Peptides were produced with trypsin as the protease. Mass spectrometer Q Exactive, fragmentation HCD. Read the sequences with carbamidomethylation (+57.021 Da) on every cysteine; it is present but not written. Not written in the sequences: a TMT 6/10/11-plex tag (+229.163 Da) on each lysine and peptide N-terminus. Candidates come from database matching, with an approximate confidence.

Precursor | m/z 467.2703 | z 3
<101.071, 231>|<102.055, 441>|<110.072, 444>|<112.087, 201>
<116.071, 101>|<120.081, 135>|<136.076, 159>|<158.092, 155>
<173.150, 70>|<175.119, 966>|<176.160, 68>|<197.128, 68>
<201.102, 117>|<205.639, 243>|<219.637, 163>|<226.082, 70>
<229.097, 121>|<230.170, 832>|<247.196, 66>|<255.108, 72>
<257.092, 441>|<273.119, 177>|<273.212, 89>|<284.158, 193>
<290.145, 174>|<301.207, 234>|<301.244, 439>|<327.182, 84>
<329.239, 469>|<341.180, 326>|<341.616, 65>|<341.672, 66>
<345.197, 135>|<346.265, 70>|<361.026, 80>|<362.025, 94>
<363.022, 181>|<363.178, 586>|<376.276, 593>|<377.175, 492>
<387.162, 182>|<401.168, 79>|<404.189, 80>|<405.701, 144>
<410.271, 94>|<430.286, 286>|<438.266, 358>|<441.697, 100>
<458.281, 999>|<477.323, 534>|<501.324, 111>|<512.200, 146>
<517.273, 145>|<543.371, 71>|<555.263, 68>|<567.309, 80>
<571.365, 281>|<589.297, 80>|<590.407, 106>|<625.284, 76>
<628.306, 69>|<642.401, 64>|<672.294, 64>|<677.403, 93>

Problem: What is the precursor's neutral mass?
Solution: It is 1398.789 Da, since (m/z − 1.00728) × 3 gives that value.

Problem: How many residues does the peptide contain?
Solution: Residues: 8.

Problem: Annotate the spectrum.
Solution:
m/z 376.276: y1
m/z 477.323: y2
m/z 590.407: y3
m/z 301.207: b1
m/z 438.266: b2
m/z 219.637: b2²⁺
m/z 567.309: b3
m/z 284.158: b3²⁺
m/z 341.180: b4²⁺
m/z 405.701: b5²⁺
m/z 273.212: a1
m/z 410.271: a2
m/z 102.055: imm. E
m/z 110.072: imm. H
m/z 230.170: cleaved tag

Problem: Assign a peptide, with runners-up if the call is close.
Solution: AHENEITK (0.99)